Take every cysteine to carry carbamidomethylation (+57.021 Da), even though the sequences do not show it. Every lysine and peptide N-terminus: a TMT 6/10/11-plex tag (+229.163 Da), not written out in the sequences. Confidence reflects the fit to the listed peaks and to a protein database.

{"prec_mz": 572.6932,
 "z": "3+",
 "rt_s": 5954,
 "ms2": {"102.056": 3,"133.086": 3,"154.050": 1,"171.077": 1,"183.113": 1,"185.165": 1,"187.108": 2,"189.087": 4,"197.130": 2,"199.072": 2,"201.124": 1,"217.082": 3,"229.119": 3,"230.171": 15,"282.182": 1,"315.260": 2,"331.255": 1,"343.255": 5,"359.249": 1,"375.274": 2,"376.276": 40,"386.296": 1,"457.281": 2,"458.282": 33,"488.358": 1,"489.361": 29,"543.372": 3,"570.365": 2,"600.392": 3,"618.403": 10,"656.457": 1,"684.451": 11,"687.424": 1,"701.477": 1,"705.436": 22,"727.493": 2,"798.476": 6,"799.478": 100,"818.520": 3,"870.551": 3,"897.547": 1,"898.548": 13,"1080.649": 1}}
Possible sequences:
#1 LDILDVLSEIK	firm
Modifications: only the fixed ones
Molecular formula: C73[13C]8H140N14[15N]2O23
Calculated monoisotopic mass: 1715.0486 Da
Share of listed intensity explained: 91%
Cleavages seen: 9 of 10
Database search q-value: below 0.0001
Protein match: Adenylosuccinate synthetase isozyme 1 (Adss1, P28650)
Location: 364-374
Protein's organism: Mus musculus
Residues the ladder does not order: none
Ions assigned: b5 at 799.478, y1 at 376.276, b2 at 458.282, y2 at 489.361, y4 at 705.436, whole tag at 230.171, b6 at 898.548, b4 at 684.451, y3 at 618.403, b1 at 343.255, int. SE-28 at 189.087, y5 at 818.520, int. DI at 229.119, imm(E) at 102.056, a3 at 543.372, int. SE at 217.082, y3-18 at 600.392, a6 at 870.551, a1 at 315.260, int. SE-18 at 199.072, y4-18 at 687.424, b8-18 at 1080.649, a4 at 656.457, int. LS-18 at 183.113, y1-17 at 359.249, int. LS at 201.124

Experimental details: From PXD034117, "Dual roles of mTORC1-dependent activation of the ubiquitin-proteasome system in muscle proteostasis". The biological source of the sample is Mus musculus. enzyme=trypsin. The mass spectrometer used for acquisition was Q Exactive HF.